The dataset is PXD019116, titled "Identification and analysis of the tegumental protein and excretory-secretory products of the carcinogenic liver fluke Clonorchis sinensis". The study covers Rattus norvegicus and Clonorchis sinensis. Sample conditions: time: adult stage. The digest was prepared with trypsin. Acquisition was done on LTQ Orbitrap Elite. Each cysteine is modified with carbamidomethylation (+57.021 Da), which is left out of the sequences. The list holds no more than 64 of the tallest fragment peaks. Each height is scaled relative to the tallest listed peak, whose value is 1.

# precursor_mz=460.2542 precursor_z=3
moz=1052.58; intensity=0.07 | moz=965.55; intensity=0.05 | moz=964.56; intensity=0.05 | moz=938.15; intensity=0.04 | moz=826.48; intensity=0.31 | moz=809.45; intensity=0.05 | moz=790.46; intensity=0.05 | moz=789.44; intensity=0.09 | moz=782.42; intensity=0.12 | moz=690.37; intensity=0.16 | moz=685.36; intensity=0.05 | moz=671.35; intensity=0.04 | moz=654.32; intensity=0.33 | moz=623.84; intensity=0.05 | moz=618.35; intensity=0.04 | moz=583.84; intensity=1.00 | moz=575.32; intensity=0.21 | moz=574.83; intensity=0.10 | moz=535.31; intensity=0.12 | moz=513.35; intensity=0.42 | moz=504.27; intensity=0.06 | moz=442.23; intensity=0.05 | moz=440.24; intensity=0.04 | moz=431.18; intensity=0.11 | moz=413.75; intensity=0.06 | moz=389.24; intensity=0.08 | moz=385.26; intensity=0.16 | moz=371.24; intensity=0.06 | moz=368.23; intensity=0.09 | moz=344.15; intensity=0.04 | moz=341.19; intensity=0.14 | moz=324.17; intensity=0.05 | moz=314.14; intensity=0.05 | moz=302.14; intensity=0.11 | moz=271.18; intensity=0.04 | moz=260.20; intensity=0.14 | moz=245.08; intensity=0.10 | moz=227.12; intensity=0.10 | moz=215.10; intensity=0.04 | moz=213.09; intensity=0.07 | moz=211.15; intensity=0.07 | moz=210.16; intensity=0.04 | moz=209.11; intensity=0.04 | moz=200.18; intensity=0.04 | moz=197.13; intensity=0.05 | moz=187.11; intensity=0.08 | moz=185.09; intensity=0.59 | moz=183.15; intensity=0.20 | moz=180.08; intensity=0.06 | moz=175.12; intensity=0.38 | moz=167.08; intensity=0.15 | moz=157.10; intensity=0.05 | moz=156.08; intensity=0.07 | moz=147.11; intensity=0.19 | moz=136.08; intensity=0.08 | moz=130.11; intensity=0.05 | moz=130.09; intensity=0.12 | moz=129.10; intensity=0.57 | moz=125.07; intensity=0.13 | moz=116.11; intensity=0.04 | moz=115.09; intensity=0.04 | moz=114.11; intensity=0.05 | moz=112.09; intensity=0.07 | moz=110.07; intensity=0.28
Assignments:
- y1 +R, 175.12
- y3 +PL, 385.26
- y4 +K, 513.35
- y7 +PTD, 826.48
- y7^2, 413.75
- y9^2 +SR, 535.31
- y10^2 +P, 583.84
- b2 +DP, 213.09
- y2-17, 271.18
- y3-17, 368.23
- y7-17, 809.45
- y8-18, 964.56
- y8-17, 965.55
- y9-17, 1052.58
- y10-18^2, 574.83
- y10-17^2, 575.32
- a2, 185.09
- PL-28 internal, 183.15
- PL internal, 211.15
- PSR internal, 341.19
- PSRPTD internal, 654.32
- immonium R-17, 112.09
Possible peptides:
1. DPPSRPTDKPLR (prob. 99%)
Modified residues: none; Theoretical neutral mass: 1377.7365 Da; Intensity explained: 55%; Bond coverage: 6 of 11; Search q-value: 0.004; Protein: Elongation factor 1-alpha (CLF_109937, B1WA65); Position in protein: 236-247; Species: Clonorchis sinensis; Cleavage: one end was not made by the enzyme